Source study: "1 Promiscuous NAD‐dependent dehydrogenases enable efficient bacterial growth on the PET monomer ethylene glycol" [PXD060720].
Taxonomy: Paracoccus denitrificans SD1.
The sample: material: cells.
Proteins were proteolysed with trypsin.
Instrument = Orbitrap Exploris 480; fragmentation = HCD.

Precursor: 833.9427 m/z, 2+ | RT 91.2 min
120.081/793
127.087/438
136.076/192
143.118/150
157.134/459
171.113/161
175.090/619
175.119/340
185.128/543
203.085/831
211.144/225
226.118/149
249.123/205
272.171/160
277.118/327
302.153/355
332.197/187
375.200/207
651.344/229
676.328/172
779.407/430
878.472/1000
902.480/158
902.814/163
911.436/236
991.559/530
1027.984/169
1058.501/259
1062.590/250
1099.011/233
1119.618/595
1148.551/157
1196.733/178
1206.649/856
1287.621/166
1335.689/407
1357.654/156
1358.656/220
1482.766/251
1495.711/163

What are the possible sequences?
* AIFESGAIVQYLAER - 99%

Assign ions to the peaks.
mz,ion
120.08,immonium F
136.08,immonium Y
157.13,a2
175.12,y1
185.13,b2
249.12,internal FE-CO
277.12,internal FE
332.20,b3
375.20,y3
651.34,y5
676.33,b7
779.41,y6
878.47,y7
991.56,y8
1062.59,y9
1119.62,y10
1206.65,y11
1335.69,y12
1482.77,y13
Probable co-eluting peptide: AMVAAGEMLEHAEVFGNFYGTPR, charge 3, m/z 833.06; its peaks: b2 203.09, y2 272.17, b3 302.15, y8 911.44, y9 1058.50, y12 1357.65